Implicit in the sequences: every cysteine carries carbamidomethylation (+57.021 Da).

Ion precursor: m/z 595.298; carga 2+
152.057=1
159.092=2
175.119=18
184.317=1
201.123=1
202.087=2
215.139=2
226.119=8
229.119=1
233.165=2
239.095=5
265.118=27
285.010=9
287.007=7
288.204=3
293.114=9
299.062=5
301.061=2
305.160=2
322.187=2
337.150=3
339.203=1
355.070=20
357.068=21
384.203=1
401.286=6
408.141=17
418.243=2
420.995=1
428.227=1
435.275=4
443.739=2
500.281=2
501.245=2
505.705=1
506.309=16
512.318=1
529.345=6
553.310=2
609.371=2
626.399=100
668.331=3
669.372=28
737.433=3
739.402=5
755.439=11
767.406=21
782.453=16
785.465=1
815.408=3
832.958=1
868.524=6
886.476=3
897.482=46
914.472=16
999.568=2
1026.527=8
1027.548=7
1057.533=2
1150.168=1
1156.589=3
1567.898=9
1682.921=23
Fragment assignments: y1 +R at 175.119; y2 +F at 322.187; y3 +L at 435.275; y4 +A at 506.309; y5 +Y at 669.372; y6 +L at 782.453; y7 +D at 897.482; y8 +E at 1026.527; b2 +YE at 293.114; b3 +D at 408.141; y2-NH3 at 305.160; y3-NH3 at 418.243; a2 at 265.118
Match: YEDLYALFR [99%]
PTMs: none
Backbone bonds with an ion: 8 of 8
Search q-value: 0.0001
Protein match: C3H1-type domain-containing protein (CELE_Y53G8AR.9, Q9N3F7)
Location: 274-282
Precursor neutral mass: 1188.581 Da
Residues the ladder does not order: none

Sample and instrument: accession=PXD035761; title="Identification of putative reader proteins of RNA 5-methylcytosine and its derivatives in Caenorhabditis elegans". The sample material stems from Caenorhabditis elegans. Sample conditions: material: whole worm lysate, RNA bait pulldown; time: gravid adult; medium: NGM plates with E. coli HB101. The protease here was trypsin. The mass spectrometer used for acquisition was Q Exactive. Fragments with a clear isotope pattern were recalculated as singly charged ions.